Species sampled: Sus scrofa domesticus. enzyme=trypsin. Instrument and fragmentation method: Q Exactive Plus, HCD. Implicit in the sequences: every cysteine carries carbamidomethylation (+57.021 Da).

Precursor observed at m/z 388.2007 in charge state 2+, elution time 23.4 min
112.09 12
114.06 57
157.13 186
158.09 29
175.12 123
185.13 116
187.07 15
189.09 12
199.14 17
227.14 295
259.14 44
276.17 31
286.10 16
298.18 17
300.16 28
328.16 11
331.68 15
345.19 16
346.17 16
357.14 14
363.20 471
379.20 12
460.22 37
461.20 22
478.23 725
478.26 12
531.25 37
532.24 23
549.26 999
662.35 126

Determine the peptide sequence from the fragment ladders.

The 2+ precursor at m/z 388.2007 corresponds to a neutral mass of 774.387 Da.

y ions read from the C-terminal end; the starting point is water plus a proton (19.018):
y1 175.12: +156.10 = R
y2 276.17: +101.05 = T
y3 363.20: +87.03 = S
y4 478.23: +115.03 = D
y5 549.26: +71.03 = A
y6 662.35: +113.09 = L/I
From the end of the y ladder to the whole peptide (MH+): 113.04 = A with the terminal +42.01

b-ion ladder, read starting at the N-terminus, from a single proton (1.007):
b1 114.06: +113.05 = A with the terminal +42.01
b2 227.14: +113.08 = L/I
b3 298.18: +71.04 = A

The matched peptide is [Acetyl]-ALADSTR, calculated mass 774.387 Da. The masses do not tell L from I, so that choice is not read from the ladders.

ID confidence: almost certain
Fragment ions:
imm R-NH3 112.09
b1 114.06
int(LA-CO) 157.13
y1-NH3 158.09
y1 175.12
int(LA) 185.13
int(AD) 187.07
int(ST) 189.09
a2 199.14
b2 227.14
y2-NH3 259.14
y2 276.17
b3 298.18
int(LAD) 300.16
y6++ 331.68
y3-H2O 345.19
y3-NH3 346.17
y3 363.20
parent-H2O++ 379.20
y4-H2O 460.22
y4-NH3 461.20
y4 478.23
y5-H2O 531.25
y5-NH3 532.24
y5 549.26
y6 662.35